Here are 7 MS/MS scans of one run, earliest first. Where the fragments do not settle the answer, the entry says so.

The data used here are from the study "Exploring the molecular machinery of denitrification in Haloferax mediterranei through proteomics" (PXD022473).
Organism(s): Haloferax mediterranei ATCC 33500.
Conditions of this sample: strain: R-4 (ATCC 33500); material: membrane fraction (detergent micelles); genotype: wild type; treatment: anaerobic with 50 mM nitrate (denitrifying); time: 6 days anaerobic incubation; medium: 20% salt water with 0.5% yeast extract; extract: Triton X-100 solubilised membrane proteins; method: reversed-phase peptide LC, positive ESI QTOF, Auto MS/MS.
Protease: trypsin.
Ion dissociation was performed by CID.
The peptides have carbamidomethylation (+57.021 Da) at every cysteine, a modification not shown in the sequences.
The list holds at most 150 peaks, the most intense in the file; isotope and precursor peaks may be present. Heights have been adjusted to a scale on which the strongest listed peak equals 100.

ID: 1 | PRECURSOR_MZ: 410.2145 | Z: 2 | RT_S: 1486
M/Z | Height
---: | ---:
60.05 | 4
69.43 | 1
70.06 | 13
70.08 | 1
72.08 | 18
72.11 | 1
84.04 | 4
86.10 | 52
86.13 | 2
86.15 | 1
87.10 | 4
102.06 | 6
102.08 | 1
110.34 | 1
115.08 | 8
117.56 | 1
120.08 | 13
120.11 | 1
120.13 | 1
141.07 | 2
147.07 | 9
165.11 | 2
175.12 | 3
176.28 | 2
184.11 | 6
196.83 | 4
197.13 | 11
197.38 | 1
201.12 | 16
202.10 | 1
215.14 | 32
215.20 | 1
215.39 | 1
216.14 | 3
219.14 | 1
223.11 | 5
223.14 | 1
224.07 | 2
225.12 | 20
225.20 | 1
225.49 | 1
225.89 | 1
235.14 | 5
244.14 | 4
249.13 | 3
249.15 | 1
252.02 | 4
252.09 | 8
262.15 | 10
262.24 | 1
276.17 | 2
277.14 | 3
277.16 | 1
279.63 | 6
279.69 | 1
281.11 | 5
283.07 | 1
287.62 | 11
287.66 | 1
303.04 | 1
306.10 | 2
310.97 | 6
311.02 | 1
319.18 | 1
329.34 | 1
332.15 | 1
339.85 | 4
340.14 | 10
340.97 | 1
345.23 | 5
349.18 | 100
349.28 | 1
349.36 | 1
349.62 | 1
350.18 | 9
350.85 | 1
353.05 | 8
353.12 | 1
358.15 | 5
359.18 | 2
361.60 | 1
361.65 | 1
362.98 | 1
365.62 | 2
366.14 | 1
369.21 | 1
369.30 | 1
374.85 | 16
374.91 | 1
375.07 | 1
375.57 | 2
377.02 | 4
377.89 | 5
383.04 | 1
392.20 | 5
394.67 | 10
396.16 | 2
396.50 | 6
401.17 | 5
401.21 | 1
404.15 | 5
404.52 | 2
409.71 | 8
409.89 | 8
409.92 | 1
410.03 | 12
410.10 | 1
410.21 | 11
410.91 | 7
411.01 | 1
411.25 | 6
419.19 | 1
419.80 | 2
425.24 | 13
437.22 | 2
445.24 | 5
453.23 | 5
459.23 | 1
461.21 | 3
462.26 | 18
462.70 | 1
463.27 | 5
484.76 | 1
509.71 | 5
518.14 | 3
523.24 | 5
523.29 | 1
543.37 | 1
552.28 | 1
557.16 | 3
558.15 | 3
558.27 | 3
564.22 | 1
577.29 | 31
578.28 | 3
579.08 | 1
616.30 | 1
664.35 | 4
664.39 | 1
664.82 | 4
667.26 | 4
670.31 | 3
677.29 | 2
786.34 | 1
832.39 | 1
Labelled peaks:
175.12: y1+
262.15: y2+
349.18: y3+
462.26: y4+
577.29: y5+
558.27: b5+
244.14: y2-H2O+
332.15: y3-NH3+
445.24: y4-NH3+
225.12: b2-H2O+
340.14: b3-H2O+
453.23: b4-H2O+
102.06: a1+
215.14: a2+
401.21: precursor-H2O++
201.12: int(IS)
84.04: immonium E-H2O
86.10: immonium L/I
216.14: a2+ 13C
463.27: y4+ 13C
Peptide: ELDISSR
Match confidence: leaning, 80%
Observed mass: 818.414 Da

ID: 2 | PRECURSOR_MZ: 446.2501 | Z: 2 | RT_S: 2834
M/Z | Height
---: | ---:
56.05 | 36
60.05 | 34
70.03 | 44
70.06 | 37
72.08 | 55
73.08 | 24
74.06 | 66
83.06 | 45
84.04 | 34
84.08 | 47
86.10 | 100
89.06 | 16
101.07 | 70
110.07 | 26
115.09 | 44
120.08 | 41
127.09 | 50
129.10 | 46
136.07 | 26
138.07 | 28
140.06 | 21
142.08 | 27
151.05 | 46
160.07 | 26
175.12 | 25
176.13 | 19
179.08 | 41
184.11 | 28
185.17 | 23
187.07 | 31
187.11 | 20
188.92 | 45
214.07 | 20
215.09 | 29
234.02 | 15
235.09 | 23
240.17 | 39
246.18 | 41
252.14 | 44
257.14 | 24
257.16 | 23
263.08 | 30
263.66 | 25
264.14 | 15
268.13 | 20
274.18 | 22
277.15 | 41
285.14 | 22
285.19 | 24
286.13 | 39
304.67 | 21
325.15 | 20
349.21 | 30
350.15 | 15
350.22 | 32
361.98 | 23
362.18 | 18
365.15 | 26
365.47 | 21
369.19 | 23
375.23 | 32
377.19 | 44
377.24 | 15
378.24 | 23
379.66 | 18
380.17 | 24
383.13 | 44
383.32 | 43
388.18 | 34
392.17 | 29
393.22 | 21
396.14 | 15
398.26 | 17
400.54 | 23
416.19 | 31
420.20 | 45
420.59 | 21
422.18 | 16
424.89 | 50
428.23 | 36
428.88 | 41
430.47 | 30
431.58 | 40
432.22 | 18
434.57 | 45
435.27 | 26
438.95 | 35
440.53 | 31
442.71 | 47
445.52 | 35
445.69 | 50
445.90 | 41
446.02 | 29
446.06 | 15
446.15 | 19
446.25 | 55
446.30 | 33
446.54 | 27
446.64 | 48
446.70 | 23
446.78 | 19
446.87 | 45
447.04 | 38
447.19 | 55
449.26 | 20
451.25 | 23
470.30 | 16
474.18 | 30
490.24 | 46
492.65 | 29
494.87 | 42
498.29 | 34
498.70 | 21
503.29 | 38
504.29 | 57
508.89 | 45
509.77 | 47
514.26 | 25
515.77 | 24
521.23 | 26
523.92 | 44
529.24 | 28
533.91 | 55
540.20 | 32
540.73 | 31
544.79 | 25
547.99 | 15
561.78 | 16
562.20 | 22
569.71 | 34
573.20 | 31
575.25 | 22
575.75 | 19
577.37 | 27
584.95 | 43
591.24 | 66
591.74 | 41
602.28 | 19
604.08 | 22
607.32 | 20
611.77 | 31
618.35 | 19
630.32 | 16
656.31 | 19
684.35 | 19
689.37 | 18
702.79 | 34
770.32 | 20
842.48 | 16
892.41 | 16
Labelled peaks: none
Peptide: unidentified
Observed mass: 890.486 Da

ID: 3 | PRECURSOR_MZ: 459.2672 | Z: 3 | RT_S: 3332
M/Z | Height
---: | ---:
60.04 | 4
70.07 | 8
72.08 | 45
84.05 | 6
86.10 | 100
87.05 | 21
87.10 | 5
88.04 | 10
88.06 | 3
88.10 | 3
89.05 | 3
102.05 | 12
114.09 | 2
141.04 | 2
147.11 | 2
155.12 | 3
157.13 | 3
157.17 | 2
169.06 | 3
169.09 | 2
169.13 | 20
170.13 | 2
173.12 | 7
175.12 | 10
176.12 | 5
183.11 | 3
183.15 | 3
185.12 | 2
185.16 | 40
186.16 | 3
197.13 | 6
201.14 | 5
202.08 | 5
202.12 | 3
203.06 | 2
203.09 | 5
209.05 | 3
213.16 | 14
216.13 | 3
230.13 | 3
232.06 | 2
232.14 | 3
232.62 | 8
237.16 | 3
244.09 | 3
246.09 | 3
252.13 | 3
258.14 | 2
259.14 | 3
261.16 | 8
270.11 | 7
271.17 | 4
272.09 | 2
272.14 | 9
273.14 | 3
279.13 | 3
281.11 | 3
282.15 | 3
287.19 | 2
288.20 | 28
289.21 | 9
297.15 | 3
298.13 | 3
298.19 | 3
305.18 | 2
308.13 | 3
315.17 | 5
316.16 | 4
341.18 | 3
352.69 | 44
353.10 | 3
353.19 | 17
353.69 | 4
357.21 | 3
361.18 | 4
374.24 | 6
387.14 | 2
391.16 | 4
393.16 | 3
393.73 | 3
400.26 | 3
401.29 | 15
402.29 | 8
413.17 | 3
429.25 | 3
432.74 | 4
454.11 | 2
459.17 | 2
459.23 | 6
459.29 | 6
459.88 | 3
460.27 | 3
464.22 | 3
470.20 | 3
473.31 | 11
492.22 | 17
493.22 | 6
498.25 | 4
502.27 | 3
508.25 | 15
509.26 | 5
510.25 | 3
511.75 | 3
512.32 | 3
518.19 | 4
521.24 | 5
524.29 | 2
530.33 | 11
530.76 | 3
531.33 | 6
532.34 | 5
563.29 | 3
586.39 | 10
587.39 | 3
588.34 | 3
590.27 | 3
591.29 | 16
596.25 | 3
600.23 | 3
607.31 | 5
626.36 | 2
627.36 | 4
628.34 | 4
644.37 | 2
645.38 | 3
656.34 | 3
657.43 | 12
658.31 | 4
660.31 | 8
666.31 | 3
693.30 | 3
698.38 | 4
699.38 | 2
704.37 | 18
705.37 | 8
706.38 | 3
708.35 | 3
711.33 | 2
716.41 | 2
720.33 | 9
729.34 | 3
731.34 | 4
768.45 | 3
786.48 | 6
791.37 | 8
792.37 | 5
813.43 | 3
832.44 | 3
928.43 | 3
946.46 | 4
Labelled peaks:
147.11: y1+
261.16: y2+
374.24: y3+
473.31: y4+
237.16: y4++
586.39: y5+
657.43: y6+
786.48: y7+
357.21: y3-NH3+
768.45: y7-H2O+
72.08: immonium V
84.05: immonium E-H2O
86.10: immonium L/I
87.05: immonium N
87.10: immonium L/I 13C
88.06: immonium N 13C
587.39: y5+ 13C
Peptide: RNGYVEAIVLNK
Match confidence: doubtful, 25%
Observed mass: 1374.780 Da
Further peaks fit a co-eluting peptide: LSNLDDANEIIR [z=3] - y1+ 175.12, y2+ 288.20, b3+ 315.17, y3+ 401.29, y4+ 530.33, y5+ 644.37, b6+ 658.31, b7+ 729.34

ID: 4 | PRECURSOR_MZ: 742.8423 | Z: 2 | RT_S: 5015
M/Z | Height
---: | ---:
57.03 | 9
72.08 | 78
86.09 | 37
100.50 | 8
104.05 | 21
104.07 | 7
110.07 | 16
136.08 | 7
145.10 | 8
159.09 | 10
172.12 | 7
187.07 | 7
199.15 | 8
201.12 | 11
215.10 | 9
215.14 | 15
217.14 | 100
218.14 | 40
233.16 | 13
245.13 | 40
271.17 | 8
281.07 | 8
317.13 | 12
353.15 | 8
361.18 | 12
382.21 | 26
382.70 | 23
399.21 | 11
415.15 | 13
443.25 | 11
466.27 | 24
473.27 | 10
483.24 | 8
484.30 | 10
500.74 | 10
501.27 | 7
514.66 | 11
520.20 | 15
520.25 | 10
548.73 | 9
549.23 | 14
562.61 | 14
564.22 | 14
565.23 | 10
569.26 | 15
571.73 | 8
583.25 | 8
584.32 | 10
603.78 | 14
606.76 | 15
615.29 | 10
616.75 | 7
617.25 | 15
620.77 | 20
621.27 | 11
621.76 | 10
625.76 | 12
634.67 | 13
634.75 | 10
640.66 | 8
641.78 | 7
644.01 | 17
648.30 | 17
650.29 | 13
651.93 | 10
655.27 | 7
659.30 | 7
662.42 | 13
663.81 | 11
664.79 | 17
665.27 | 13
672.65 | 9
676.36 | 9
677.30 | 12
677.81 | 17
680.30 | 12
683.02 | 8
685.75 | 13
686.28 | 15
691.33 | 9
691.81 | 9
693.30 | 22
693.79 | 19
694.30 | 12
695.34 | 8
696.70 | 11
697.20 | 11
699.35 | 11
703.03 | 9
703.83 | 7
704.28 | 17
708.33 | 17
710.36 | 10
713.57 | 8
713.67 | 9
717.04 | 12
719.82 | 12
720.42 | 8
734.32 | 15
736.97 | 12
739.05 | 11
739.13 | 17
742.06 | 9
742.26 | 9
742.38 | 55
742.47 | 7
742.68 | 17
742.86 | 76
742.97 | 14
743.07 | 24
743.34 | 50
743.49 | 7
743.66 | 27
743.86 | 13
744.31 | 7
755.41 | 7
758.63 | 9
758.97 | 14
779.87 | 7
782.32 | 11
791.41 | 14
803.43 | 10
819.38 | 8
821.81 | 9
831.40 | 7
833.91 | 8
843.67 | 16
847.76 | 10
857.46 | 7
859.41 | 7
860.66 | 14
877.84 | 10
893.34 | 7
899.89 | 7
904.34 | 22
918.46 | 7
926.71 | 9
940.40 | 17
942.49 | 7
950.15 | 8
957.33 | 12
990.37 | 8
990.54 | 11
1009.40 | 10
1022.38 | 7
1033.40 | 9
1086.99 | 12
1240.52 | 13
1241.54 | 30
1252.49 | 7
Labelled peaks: none
Peptide: no confident match
Observed mass: 1483.670 Da

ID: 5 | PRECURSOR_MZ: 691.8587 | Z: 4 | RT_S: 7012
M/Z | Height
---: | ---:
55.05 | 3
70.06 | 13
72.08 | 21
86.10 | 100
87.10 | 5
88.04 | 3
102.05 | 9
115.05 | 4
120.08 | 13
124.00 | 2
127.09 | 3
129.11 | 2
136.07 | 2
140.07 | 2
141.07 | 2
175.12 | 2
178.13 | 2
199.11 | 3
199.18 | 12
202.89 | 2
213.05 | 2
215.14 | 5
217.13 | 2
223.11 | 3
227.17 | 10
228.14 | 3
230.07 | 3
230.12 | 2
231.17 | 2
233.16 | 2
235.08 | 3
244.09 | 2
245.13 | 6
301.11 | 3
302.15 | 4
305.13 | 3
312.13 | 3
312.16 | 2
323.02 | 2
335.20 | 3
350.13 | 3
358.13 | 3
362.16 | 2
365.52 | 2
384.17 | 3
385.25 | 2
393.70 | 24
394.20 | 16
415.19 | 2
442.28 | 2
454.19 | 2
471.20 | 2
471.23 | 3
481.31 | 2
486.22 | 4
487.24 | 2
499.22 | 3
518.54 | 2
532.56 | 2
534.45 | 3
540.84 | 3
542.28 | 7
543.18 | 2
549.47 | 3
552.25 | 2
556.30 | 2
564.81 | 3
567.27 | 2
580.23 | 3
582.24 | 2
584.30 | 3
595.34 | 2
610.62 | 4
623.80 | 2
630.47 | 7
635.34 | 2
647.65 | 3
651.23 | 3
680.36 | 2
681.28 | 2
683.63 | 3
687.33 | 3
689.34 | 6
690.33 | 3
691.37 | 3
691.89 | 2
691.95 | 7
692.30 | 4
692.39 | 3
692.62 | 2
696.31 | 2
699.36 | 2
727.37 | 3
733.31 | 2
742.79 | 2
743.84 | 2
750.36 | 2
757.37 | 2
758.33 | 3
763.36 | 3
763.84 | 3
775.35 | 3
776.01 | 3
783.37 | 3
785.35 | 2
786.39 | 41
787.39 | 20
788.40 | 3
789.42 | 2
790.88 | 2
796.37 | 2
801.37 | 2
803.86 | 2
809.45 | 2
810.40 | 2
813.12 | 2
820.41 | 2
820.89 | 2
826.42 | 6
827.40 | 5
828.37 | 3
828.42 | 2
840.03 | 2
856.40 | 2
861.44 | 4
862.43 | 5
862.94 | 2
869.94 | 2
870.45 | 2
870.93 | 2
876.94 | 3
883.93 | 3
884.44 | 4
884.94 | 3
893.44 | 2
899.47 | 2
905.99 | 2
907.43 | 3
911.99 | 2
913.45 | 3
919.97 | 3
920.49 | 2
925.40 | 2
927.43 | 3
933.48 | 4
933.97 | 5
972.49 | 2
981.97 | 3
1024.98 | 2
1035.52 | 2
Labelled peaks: none
Peptide: no peptide assigned
Observed mass: 2763.406 Da

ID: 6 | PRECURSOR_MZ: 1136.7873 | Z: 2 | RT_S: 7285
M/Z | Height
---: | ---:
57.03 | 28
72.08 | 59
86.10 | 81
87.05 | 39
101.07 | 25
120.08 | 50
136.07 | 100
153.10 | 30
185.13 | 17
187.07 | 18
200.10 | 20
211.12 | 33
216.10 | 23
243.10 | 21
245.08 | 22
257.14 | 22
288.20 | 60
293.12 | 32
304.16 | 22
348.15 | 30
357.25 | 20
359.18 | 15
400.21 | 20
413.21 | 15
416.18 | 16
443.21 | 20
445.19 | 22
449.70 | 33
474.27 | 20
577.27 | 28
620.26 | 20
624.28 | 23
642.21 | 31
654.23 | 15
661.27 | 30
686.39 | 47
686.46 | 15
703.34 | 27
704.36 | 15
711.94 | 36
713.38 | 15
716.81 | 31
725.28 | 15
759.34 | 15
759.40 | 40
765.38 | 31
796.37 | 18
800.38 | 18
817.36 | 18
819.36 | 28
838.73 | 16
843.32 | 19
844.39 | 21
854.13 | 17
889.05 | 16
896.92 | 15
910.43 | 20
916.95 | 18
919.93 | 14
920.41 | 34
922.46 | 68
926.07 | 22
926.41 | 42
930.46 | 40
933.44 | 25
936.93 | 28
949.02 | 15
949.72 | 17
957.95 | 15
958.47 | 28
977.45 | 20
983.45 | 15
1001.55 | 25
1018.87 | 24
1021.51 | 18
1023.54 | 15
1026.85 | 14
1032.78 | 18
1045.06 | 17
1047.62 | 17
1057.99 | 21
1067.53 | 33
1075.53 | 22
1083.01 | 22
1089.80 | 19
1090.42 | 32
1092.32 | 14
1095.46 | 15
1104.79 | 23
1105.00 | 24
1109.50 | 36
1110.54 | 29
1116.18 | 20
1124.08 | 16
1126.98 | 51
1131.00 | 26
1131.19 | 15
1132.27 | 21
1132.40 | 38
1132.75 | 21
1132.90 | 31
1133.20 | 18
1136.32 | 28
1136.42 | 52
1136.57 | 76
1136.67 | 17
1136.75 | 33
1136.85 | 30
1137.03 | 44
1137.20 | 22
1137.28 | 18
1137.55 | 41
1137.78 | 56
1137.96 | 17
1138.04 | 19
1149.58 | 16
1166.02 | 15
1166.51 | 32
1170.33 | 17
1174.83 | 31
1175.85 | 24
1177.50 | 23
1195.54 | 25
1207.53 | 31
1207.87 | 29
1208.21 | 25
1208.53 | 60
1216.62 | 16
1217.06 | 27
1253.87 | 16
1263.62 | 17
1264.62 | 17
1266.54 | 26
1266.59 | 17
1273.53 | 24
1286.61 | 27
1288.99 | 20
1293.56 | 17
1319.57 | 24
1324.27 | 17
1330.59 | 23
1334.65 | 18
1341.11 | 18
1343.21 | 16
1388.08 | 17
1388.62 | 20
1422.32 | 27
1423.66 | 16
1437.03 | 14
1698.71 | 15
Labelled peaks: none
Peptide: none found
Observed mass: 2271.560 Da

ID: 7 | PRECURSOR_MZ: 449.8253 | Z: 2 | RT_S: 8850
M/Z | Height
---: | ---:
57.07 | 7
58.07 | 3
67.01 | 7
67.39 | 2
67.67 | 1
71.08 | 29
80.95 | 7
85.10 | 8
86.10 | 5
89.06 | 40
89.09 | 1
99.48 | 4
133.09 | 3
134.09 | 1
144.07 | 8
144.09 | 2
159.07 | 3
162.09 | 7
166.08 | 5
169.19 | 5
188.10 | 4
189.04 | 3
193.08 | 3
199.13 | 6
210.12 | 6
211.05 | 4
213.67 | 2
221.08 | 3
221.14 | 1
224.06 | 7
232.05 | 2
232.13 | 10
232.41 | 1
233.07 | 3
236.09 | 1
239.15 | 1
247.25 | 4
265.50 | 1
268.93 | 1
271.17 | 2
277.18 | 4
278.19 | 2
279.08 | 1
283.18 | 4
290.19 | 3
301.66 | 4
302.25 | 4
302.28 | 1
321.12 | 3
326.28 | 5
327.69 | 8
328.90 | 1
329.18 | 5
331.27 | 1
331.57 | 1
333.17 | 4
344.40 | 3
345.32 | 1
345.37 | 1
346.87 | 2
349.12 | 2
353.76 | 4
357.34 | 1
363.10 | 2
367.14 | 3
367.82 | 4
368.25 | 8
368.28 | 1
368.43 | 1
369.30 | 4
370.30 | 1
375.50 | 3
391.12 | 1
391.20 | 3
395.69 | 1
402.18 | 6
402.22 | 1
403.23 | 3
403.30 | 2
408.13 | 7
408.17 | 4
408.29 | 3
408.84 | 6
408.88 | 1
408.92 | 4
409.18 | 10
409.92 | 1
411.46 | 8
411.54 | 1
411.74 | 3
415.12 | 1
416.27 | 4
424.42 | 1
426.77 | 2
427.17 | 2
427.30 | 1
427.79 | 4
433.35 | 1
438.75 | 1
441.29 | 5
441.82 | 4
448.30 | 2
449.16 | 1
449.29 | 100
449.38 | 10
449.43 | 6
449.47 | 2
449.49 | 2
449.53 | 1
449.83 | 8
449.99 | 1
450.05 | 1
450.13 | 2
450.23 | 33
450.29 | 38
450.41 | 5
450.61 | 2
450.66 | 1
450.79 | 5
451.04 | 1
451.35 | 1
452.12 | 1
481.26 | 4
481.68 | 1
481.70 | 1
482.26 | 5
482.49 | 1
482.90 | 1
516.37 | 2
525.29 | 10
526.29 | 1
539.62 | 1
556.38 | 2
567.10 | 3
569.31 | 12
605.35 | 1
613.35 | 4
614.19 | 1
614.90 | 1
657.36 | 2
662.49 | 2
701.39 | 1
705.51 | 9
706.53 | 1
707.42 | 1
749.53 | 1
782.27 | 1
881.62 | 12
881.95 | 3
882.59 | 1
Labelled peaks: none
Peptide: unknown
Observed mass: 897.636 Da